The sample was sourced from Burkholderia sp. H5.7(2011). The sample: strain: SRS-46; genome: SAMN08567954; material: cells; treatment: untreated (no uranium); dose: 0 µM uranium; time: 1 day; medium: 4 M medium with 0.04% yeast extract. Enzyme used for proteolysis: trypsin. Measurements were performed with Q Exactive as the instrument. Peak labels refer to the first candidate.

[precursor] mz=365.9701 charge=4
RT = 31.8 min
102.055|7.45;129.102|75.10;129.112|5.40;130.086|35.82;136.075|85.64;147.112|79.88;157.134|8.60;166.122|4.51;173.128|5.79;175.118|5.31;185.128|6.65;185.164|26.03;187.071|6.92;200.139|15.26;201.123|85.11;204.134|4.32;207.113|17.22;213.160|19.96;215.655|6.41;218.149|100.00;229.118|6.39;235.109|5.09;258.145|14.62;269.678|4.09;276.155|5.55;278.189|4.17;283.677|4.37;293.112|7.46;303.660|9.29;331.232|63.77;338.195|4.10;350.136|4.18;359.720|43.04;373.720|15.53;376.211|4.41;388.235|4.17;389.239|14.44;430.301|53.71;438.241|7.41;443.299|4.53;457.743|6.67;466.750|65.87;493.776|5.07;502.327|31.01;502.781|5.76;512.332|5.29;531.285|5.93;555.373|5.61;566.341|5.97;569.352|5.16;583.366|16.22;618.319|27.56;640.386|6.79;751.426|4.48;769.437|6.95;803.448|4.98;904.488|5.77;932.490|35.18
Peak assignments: immonium E 102.055 | y1-H2O 129.102 | immonium R 129.112 | y1-NH3 130.086 | immonium Y 136.075 | y1 147.112 | IA-CO internal 157.134 | y3++ 166.122 | IA internal 185.128 | VI-CO internal 185.164 | EG internal 187.071 | y2-H2O 200.139 | y2-NH3 201.123 | AY-CO internal 207.113 | VI internal 213.160 | y4++ 215.655 | y2 218.149 | AY internal 235.109 | b5-NH3++ 283.677 | YE internal 293.112 | y3 331.232 | YEG internal 350.136 | b6++ 373.720 | y4 430.301 | b7++ 438.241 | b8-H2O++ 457.743 | b8++ 466.750 | b4 512.332 | a5 555.373 | b5-NH3 566.341 | b5 583.366 | b8 932.490
Plausible peptides: {"KRVQAYEGVVIAK": "99%"}
Chemical formula: C66H113N19O18
Calculated monoisotopic mass: 1459.8511 Da
Precursor mass error: +0.1 ppm
Protein match: Large ribosomal subunit protein bL19 (rplS, A0A104HHL0)
Residues: 42-54
Residues whose order the peaks leave open: K1-Q4